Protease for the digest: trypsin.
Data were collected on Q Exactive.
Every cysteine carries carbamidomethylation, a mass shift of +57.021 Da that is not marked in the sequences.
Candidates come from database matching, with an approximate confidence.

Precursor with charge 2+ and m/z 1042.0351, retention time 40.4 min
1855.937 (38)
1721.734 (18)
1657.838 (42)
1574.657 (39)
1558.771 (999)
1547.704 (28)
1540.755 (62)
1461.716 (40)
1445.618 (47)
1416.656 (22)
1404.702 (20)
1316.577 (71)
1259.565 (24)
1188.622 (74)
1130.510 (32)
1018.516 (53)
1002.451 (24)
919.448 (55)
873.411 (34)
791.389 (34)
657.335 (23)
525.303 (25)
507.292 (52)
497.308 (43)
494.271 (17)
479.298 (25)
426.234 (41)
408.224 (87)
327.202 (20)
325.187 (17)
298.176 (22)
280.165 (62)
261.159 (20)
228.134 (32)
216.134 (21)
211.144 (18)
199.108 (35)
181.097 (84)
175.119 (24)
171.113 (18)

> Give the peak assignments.
175.119 -> y1 +R, 791.389 -> y7, 919.448 -> y8 +Q, 1018.516 -> y9 +V, 1188.622 -> y11 +GL, 1404.702 -> y13 +SE, 1461.716 -> y14 +G, 1558.771 -> y15 +P, 1657.838 -> y16 +V, 1855.937 -> y18 +PT, 228.134 -> b3 +AGV, 325.187 -> b4 +P, 426.234 -> b5 +T, 525.303 -> b6 +V, 1540.755 -> y15-H2O, 408.224 -> b5-H2O, 507.292 -> b6-H2O, 497.308 -> a6, 171.113 -> int(GL), 181.097 -> int(PT-H2O), 199.108 -> int(PT), 280.165 -> int(VPT-H2O), 298.176 -> int(VPT)

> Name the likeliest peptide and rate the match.
AGVPTVPGSEGLVQSTEEAVR (secure, 99%)

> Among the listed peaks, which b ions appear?
b3, b4, b5 and b6.

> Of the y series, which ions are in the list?
y1, y7, y8, y9, y11, y13, y14, y15, y16 and y18.